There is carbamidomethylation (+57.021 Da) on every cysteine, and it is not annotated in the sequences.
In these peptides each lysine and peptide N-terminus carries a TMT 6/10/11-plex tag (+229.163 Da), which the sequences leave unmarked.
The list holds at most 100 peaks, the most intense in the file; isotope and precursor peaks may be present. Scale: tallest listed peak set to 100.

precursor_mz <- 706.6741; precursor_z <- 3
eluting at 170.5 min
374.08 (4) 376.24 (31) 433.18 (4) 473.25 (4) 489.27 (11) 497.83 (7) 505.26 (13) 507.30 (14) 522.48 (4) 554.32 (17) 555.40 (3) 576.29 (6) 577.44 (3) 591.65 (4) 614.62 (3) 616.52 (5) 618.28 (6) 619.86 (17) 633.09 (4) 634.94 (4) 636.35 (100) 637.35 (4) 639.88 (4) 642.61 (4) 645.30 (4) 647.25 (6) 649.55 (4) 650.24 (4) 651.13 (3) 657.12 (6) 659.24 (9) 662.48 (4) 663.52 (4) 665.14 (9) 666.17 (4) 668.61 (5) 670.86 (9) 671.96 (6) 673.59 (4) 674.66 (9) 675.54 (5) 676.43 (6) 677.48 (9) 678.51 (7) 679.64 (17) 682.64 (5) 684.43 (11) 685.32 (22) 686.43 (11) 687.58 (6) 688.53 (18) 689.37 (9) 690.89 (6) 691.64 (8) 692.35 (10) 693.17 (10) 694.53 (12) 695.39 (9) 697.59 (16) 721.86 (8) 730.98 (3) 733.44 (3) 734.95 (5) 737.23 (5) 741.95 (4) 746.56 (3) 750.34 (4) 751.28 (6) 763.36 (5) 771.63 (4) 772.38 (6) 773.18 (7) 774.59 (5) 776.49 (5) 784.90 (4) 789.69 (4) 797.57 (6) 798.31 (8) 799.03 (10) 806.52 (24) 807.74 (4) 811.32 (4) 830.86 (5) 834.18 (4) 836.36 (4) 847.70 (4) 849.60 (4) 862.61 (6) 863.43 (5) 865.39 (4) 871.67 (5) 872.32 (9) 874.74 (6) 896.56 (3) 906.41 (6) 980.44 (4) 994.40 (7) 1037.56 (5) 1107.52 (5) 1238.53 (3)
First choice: DYSAAQELMEDEMK (confidence 99%)
Mods: only the fixed ones | Molecular formula: C84[13C]8H146N18[15N]2O32S2 | Calculated monoisotopic mass: 2117.0063 Da | Precursor mass error: -2.7 ppm | Intensity explained: 25% | Bond coverage: 6 of 13 | Protein match: Tudor domain-containing protein 7 (Tdrd7, Q8K1H1)
Ions assigned: 376.24 (y1), 507.30 (y2), 636.35 (y3), 751.28 (y4), 865.39 (b6), 1238.53 (b9), 619.86 (b9²⁺), 684.43 (b10²⁺), 872.32 (b13²⁺), 637.35 (y3 isotope)

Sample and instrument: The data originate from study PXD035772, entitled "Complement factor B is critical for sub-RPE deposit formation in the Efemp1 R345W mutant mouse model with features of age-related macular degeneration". The sample derives from Mus musculus. The peptides come from proteins digested with trypsin. Instrument used: Orbitrap Fusion Lumos. Fragmentation used: CID. Fragments were measured at unit resolution, so match them within 0.5 m/z.